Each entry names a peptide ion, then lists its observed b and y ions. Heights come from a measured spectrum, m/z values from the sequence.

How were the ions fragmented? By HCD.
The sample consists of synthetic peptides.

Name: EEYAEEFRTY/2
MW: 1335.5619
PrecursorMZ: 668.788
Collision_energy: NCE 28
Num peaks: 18
182.08 7 y1
259.09 50 b2
283.13 12 y2
422.16 10 b3
422.70 1 y6++
439.23 22 y3
493.19 7 b4
539.75 9 y8++
586.30 51 y4
622.24 3 b5
715.34 74 y5
751.28 2 b6
844.38 100 y6
915.42 84 y7
1054.45 7 b8
1078.48 67 y8
1155.50 2 b9
1207.53 2 y9

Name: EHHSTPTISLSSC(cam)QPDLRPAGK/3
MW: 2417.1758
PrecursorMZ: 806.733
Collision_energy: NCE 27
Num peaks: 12
147.11 14 y1
267.11 86 b2
404.17 29 b3
641.41 43 y6
719.33 14 b13++
783.35 14 b14++
853.49 71 y8
913.98 57 y17++
964.50 29 y18++
1008.01 57 y19++
1076.54 100 y20++
1315.64 14 y12

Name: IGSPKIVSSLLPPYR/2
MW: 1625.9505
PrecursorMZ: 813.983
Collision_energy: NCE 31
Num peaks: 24
171.11 6 b2
175.12 14 y1
258.14 6 b3
355.20 2 b4
435.24 8 y3
483.29 16 b5
532.29 100 y4
596.38 25 b6
636.89 7 y11++
645.37 19 y5
685.41 47 y12++
695.45 16 b7
728.93 10 y13++
757.44 10 y14++
758.46 15 y6
845.49 19 y7
869.51 2 b9
932.52 67 y8
982.59 8 b10
1031.59 87 y9
1095.68 16 b11
1144.67 50 y10
1272.77 9 y11
1369.82 6 y12

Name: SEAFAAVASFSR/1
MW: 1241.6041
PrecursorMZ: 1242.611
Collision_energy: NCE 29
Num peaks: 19
175.12 34 y1
217.08 2 b2
262.15 8 y2
288.12 10 b3
409.22 9 y3
435.19 8 b4
496.25 12 y4
506.22 16 b5
567.29 12 y5
577.26 49 b6
666.36 5 y6
676.33 37 b7
737.39 9 y7
747.37 16 b8
808.43 6 y8
834.40 9 b9
955.50 4 y9
1026.54 100 y10
1068.50 3 b11

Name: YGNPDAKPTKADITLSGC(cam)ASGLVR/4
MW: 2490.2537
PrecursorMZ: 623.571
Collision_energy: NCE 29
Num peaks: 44
175.12 12 y1
221.09 14 b2
266.17 6 y5++
274.19 8 y2
301.68 1 y6++
335.14 27 b3
381.70 13 y7++
387.27 10 y3
410.21 2 y8++
432.19 1 b4
444.29 49 y4
453.73 2 y9++
491.58 2 b14+++
510.27 2 y10++
529.28 3 b15+++
531.32 100 y5
536.77 1 b10++
547.21 5 b5
558.29 2 b16+++
560.79 1 y11++
572.29 1 b11++
577.30 3 b17+++
602.36 73 y6
618.25 4 b6
629.81 5 b12++
654.32 1 b19+++
683.33 3 b20+++
686.35 4 b13++
710.37 3 y14++
719.72 2 y21+++
736.87 14 b14++
746.35 5 b7
757.73 1 y22+++
762.39 23 y7
776.74 2 y23+++
793.41 13 b15++
819.41 29 y8
836.93 7 b16++
865.44 11 b17++
873.46 2 y17++
906.45 22 y9
945.46 9 b18++
980.98 3 b19++
1019.53 4 y10

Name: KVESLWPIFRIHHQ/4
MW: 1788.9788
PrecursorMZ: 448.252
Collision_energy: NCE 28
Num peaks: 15
147.08 4 y1
284.14 7 y2
349.87 23 y8+++
357.21 3 b3
372.21 4 b6++
411.89 2 y9+++
419.23 5 y6++
421.19 1 y3
444.25 5 b4
475.77 7 y7++
524.30 100 y8++
557.33 38 b5
617.34 6 y9++
743.41 4 b6
837.45 3 y6

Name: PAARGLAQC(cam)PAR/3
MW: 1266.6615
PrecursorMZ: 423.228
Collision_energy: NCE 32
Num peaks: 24
169.10 6 b2
172.11 5 y3++
175.12 16 y1
227.13 1 b5++
246.16 4 y2
252.12 1 y4++
283.67 5 b6++
319.19 5 b7++
343.21 39 y3
383.22 7 b8++
396.24 1 b4
453.26 2 b5
463.24 1 b9++
503.24 26 y4
514.77 2 y9++
550.29 28 y10++
566.34 8 b6
585.81 100 y11++
631.30 10 y5
637.38 19 b7
702.34 6 y6
765.44 12 b8
815.42 1 y7
872.44 5 y8

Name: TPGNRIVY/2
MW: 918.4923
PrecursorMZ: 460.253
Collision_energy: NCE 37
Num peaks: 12
182.08 27 y1
199.11 6 b2
263.64 4 b5++
281.15 5 y2
409.73 23 y7++
526.27 11 b5
550.33 4 y4
639.36 4 b6
664.38 15 y5
721.40 100 y6
738.43 2 b7
818.45 32 y7